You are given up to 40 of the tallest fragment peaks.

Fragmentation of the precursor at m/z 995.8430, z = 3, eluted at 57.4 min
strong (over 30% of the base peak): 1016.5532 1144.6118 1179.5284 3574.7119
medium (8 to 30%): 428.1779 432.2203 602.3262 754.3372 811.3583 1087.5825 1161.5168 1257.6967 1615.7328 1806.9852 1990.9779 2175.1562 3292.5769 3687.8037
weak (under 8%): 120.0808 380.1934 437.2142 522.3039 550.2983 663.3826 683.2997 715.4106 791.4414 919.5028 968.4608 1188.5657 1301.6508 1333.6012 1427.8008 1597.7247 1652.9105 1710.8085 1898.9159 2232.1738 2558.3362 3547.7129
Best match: GPSGEPGTAGPP[Oxidation]GTPGPQGLLGAPGFLGLP[Oxidation]GSR (confidence 65%); alternatively other (confidence 35%)
Measured neutral mass: 2984.507 Da
Labelled peaks:
- 432.2203: y4+
- 602.3262: y6+
- 715.4106: y7+
- 919.5028: y9+
- 1016.5532: y10+
- 1087.5825: y11+
- 1144.6118: y12+
- 1257.6967: y13+
- 1427.8008: y15+
- 1652.9105: y17+
- 1806.9852: y19+
- 2175.1562: y23+
- 2232.1738: y24+
- 2558.3362: y28+
- 428.1779: b5+
- 683.2997: b8+
- 754.3372: b9+
- 811.3583: b10+
- 1179.5284: b14+
- 1333.6012: b16+
- 1615.7328: b19+
- 1898.9159: b22+
- 1161.5168: b14-H2O+
- 1597.7247: b19-H2O+
- 1710.8085: b20-H2O+
- 380.1934: int PGPQ
- 437.2142: int PGPQG
- 550.2983: int PGPQGL
- 120.0808: imm F

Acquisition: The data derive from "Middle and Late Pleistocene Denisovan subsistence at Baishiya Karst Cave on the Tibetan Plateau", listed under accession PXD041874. The sample: material: bone; setting: modern reference specimen. Peptides were produced with trypsin as the protease. Data acquired on Orbitrap Exploris 480.